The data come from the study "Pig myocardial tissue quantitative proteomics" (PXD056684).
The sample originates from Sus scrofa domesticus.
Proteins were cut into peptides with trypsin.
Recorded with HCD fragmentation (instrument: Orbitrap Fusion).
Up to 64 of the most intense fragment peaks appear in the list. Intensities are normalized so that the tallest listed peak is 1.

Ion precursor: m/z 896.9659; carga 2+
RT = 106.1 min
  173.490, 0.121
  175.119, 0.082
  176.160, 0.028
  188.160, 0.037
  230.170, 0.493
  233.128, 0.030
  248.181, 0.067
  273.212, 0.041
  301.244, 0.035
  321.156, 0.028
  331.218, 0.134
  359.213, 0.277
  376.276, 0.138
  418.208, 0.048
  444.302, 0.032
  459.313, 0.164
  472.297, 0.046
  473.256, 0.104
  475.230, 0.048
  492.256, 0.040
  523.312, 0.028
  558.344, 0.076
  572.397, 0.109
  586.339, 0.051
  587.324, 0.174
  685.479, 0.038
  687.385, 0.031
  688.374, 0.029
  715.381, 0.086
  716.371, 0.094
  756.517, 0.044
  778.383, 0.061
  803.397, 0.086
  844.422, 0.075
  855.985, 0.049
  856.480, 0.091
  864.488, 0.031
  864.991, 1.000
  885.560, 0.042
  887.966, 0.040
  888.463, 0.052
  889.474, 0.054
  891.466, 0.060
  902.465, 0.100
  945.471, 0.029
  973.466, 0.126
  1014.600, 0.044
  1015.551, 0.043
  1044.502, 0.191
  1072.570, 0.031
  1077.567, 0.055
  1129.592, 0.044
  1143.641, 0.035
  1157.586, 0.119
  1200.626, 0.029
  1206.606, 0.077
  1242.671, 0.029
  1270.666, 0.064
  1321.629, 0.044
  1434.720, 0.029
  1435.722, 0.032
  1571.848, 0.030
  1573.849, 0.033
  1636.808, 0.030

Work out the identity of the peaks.
m/z 175.119: y1
m/z 492.256: y4
m/z 778.383: y7
m/z 891.466: y8
m/z 1077.567: y10
m/z 1206.606: y11
m/z 1321.629: y12
m/z 1434.720: y13
m/z 359.213: b1
m/z 472.297: b2
m/z 587.324: b3
m/z 716.371: b4
m/z 803.397: b5
m/z 902.465: b6
m/z 1015.551: b7
m/z 1072.570: b8
m/z 1200.626: b9
m/z 321.156: y2-NH3
m/z 418.208: y3-NH3
m/z 475.230: y4-NH3
m/z 331.218: a1
m/z 444.302: a2
m/z 688.374: a4
m/z 887.966: parent-H2O^2
m/z 230.170: intact tag
m/z 888.463: parent-H2O^2 M+1
m/z 1435.722: y13 M+1

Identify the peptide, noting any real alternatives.
[+229.1629]-EIDESVLGQTGPYR 99%
Apparently also in the isolation window: [+229.1629]-ENLEEEAIIM[+15.9949]K[+229.1629] [z=2] - y1 376.276, b2 473.256, y2 523.312, b3 586.339, b4 715.381, b5 844.422, b6 973.466, b7 1044.502, b8 1157.586, b9 1270.666